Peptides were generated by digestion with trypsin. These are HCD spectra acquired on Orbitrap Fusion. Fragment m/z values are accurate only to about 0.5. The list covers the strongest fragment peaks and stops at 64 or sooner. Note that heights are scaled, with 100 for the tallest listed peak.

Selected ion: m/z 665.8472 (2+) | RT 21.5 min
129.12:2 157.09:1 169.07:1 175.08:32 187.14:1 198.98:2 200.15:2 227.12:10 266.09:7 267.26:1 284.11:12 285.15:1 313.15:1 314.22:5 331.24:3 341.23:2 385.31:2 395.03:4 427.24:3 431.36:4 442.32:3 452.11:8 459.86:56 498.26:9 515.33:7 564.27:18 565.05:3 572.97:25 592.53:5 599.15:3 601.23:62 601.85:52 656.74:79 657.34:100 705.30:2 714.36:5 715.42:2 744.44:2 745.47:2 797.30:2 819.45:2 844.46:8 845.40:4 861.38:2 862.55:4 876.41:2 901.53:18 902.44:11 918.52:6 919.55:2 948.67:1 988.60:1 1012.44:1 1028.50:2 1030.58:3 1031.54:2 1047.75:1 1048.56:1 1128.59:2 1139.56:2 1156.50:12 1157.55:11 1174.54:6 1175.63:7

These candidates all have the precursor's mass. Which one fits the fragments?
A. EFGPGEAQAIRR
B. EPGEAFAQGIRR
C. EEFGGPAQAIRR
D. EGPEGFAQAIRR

Which one? D, EGPEGFAQAIRR.

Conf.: high
Fragment matches:
- y1, 175.08
- y2, 331.24
- y4, 515.33
- y6, 714.36
- y7, 861.38
- y7++, 431.36
- y8, 918.52
- y8++, 459.86
- y10++, 572.97
- y11++, 601.23
- b3, 284.11
- b11, 1156.50
- y1-H2O, 157.09
- y2-H2O, 313.15
- y2-NH3, 314.22
- y3-NH3, 427.24
- y4-NH3, 498.26
- y7-NH3, 844.46
- y8-NH3, 901.53
- y9-NH3, 1030.58
- b2-H2O, 169.07
- b3-H2O, 266.09
- b4-H2O, 395.03
- b5-H2O, 452.11
- b6-H2O, 599.15
- b11-NH3, 1139.56
- y10-H2O++ or y10-NH3++, 564.27
- precursor-H2O++, 656.74
- y6 13C, 715.42
- y7-NH3 13C, 845.40
- y8-NH3 13C, 902.44
- y8 13C, 919.55
- b11 13C, 1157.55